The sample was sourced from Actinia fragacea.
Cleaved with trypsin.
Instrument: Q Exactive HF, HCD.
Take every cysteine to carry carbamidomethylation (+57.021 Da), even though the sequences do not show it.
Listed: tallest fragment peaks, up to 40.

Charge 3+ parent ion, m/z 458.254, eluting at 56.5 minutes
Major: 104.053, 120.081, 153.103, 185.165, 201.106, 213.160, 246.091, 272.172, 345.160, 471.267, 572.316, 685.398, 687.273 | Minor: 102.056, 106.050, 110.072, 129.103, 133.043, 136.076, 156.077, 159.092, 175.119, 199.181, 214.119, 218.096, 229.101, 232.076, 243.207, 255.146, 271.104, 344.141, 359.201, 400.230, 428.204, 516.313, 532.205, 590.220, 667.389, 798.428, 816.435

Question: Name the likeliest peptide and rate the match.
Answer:
1. VLLACMLTAQPR: very high

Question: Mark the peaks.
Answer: 104.053 -> imm. M; 133.043 -> imm. C(cam); 175.119 -> y1; 185.165 -> a2; 213.160 -> b2; 232.076 -> internal AC; 255.146 -> y2-17; 272.172 -> y2; 345.160 -> internal LAC; 400.230 -> y3; 471.267 -> y4; 572.316 -> y5; 667.389 -> y6-18; 685.398 -> y6; 798.428 -> y7-18; 816.435 -> y7

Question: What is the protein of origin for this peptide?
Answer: Translation elongation factor 2-like (LOC116294198, A0A6P8HY58, Actinia tenebrosa), residues 711 to 722.

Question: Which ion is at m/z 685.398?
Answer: The signal at m/z 685.398 is annotated y6: the last 6 residues (LTAQPR), charge 1+.

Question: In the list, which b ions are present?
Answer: b2.